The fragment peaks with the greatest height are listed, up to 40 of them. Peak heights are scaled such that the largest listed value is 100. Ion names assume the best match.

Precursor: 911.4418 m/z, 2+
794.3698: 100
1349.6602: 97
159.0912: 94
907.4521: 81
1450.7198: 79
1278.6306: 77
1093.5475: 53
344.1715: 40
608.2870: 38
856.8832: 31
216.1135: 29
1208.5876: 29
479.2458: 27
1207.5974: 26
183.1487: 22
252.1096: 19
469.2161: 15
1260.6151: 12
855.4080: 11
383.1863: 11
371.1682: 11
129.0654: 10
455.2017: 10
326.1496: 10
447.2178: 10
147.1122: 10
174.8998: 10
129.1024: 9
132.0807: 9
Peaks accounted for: y1 147.1122, y5 479.2458, y6 608.2870, y7 794.3698, y8 907.4521, y10 1093.5475, y11 1207.5974, y12 1278.6306, y13 1349.6602, y14 1450.7198, b2 129.0654, y1-H2O 129.1024, y12-H2O 1260.6151, b5-H2O 455.2017, Imm-W 159.0912
Assignment: GAGWTAANSVIWESSASK
Estimated probability: 99%
Runners-up: n/a
Monoisotopic mass: 1820.8693 Da | Precursor mass error: -0.2 ppm | Explained intensity: 74% | Bonds covered: 11 of 17 | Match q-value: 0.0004 | Species: Flavobacterium johnsoniae

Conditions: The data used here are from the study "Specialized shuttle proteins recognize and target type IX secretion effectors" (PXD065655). The sample was obtained from Flavobacterium johnsoniae. The study asks which PorP/SprF-like shuttle proteins recognize Type B C-terminal domains (CTDs) of type IX secretion substrates in Flavobacterium johnsoniae. Strains producing sfGFP fused to various CTDs, or periplasmic sfGFP as a control, were cross-linked and anti-GFP pull-downs were analysed by label-free quantitative proteomics, with three biological replicates each injected three times. The sample: strain: CJ1827 (streptomycin-resistant derivative of ATCC 17061); material: cell lysate; medium: Casitone Yeast Extract (CYE); extract: anti-GFP co-immunoprecipitation after DSSO cross-linking. Proteolysis was carried out with trypsin. MS instrument: Q Exactive Plus. Fragment peaks have been charge-reduced to 1+ wherever their charge could be determined.